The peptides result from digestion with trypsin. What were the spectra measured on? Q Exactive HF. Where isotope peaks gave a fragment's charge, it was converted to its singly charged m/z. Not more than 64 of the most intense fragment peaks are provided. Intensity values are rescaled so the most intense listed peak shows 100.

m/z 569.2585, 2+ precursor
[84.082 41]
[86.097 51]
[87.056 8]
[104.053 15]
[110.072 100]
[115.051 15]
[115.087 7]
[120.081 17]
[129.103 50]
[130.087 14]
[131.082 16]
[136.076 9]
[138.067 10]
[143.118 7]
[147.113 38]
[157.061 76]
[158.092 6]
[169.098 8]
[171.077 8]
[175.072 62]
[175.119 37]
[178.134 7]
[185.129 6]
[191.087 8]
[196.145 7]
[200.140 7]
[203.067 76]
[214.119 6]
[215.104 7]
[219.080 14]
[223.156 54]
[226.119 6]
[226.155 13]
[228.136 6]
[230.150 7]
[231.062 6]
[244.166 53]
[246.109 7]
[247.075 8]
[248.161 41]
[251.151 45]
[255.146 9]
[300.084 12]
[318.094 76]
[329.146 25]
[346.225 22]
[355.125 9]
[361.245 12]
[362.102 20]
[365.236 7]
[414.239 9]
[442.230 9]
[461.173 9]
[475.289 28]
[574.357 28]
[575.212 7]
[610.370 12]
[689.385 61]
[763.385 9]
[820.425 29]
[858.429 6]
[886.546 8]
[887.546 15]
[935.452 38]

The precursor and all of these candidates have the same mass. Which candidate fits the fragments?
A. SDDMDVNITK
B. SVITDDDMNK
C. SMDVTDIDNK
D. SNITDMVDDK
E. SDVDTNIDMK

A

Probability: 99%
Assignments:
147.113  y1
248.161  y2
361.245  y3
475.289  y4
574.357  y5
689.385  y6
820.425  y7
935.452  y8
203.067  b2
318.094  b3
129.103  y1-H2O
130.087  y1-NH3
230.150  y2-H2O
300.084  b3-H2O
175.072  a2
200.140  internal NI-CO
214.119  internal VN
215.104  internal DV
219.080  internal DM-CO
228.136  internal NI
231.062  internal DD
247.075  internal DM
329.146  internal DVN
362.102  internal DDM
442.230  internal DVNI
461.173  internal DMDV
84.082  imm K-NH3
86.097  imm L/I
87.056  imm N
104.053  imm M